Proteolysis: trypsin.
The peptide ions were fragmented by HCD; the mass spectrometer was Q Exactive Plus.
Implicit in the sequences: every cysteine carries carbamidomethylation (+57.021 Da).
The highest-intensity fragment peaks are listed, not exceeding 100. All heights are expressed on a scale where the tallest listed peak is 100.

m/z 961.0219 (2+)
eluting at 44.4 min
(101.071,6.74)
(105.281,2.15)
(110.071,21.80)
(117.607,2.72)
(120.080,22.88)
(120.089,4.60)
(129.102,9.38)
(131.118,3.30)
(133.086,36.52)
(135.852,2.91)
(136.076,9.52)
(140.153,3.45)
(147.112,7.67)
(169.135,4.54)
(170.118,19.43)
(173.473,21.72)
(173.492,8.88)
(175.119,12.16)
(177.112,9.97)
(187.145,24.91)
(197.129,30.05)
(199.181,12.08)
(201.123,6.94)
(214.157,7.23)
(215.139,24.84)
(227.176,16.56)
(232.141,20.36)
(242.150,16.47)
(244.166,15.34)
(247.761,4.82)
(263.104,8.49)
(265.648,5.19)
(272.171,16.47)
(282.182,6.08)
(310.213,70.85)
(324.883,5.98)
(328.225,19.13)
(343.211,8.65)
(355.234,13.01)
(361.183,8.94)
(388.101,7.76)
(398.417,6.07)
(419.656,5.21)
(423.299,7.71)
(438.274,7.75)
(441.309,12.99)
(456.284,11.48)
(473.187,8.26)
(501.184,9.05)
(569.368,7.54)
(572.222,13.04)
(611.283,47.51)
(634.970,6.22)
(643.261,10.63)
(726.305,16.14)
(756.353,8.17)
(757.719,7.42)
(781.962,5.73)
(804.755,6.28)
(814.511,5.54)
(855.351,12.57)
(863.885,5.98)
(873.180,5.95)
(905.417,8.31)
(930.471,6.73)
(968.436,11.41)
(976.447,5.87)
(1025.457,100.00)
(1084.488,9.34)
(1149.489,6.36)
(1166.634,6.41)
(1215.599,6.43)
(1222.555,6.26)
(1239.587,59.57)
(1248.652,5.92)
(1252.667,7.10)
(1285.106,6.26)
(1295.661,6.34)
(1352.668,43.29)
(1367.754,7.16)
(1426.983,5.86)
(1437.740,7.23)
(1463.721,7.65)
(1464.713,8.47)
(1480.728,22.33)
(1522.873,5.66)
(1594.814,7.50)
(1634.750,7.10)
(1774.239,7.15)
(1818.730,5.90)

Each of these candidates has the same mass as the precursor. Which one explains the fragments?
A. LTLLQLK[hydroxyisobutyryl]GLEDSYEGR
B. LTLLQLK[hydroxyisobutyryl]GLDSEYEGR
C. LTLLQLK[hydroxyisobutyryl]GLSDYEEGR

The answer is A.

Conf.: 90%
Fragment matches:
mz,ion
101.071,imm. Q
136.076,imm. Y
175.119,y1
187.145,a2
197.129,b2-H2O
199.181,internal LL-CO
214.157,internal LQ-CO
215.139,b2
227.176,internal LL
232.141,y2
242.150,internal LQ
310.213,b3-H2O
328.225,b3
355.234,internal LLQ
361.183,y3
423.299,b4-H2O
441.309,b4
456.284,internal QLK[hydroxyisobutyryl]
569.368,b5
611.283,y5
726.305,y6
855.351,y7
968.436,y8
1025.457,y9
1222.555,y10-NH3
1239.587,y10
1352.668,y11
1463.721,y12-NH3
1464.713,y12-NH3 isotope
1480.728,y12